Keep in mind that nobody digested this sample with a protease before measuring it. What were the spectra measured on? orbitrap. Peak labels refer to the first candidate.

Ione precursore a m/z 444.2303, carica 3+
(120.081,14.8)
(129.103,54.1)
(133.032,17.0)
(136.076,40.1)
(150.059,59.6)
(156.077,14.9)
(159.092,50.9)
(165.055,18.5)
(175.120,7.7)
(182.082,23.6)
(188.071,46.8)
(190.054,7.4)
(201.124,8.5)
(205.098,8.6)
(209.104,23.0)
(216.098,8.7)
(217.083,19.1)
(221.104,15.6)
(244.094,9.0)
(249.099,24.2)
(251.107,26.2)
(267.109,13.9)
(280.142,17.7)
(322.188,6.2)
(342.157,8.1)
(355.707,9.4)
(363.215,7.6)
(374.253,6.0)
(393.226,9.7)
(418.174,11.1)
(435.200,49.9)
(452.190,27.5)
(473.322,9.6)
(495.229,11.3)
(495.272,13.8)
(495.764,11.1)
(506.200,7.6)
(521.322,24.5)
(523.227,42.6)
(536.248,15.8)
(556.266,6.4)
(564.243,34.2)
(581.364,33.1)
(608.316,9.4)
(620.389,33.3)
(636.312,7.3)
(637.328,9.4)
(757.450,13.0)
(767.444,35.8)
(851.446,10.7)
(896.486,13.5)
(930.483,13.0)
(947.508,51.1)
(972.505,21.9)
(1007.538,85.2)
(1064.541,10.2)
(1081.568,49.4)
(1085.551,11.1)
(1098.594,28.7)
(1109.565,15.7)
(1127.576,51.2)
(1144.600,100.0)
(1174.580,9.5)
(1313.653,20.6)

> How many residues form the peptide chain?
9 residues long.

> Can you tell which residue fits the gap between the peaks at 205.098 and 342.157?
For a gap of 137.059, the match is histidine (H), with residue mass 137.059.

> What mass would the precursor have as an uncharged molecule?
Applying (m/z − 1.00728) × 3 yields 1329.669 Da.

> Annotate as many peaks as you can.
y1 205.098
y2 342.157
y5 767.444
y6 896.486
y8 1174.580
b3 435.200
b4 564.243
b7++ 495.272
y4-NH3 637.328
b3-NH3 418.174
b7-NH3 972.505
b8-NH3 1109.565
a4 536.248
imm(Y) 136.076
imm(W) 159.092

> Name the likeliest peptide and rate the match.
RYDEIRRHW
ID confidence: confident, 99%